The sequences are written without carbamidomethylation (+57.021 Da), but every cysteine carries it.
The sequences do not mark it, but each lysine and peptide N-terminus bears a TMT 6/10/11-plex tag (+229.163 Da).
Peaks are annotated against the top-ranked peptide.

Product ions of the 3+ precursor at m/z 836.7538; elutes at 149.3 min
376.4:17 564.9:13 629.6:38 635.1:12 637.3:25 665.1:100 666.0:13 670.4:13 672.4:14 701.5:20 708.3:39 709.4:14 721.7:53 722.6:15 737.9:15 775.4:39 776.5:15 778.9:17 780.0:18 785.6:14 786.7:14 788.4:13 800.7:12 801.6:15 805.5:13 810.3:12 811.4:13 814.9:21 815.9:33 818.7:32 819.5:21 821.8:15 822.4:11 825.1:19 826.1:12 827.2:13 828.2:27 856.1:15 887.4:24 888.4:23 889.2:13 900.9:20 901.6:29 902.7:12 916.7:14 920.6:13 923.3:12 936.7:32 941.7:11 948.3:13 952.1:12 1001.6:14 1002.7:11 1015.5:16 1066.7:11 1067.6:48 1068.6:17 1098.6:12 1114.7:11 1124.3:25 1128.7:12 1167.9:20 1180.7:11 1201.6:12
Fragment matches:
637.3	y5
708.3	y6 +A
1180.7	y10
811.4	y14++
788.4	b5
887.4	b6 +V
1015.5	b7 +Q
629.6	b9++ +LE
665.1	b10++ +A
721.7	b11++ +L
778.9	b12++ +D
936.7	b15++ +IMA
1067.6	b17++ +DM(+15.99)
1124.3	b18++ +L
1167.9	b19++ +S
709.4	y6 iso1
Ranked matches:
1) QEDVSVQLEALDIMADM(+15.99)LSR [0.98]
Mods: oxidation on M17 | Molecular formula: C102[13C]4H179N26[15N]O38S2 | Calculated mass: 2507.2450 Da | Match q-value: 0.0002 | Protein: Cullin-associated NEDD8-dissociated protein 1 (CAND1, Q86VP6) | Protein positions: 145-164 | Species: Homo sapiens | Order not fixed by the main ion series: Q1-S5, L8-E9, I13-M14, D16-M17

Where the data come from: Sample: Homo sapiens. The protease used was trypsin. Mass spectrometer: Orbitrap Fusion Lumos. Fragmentation method: CID. Fragment tolerance: 0.5 m/z.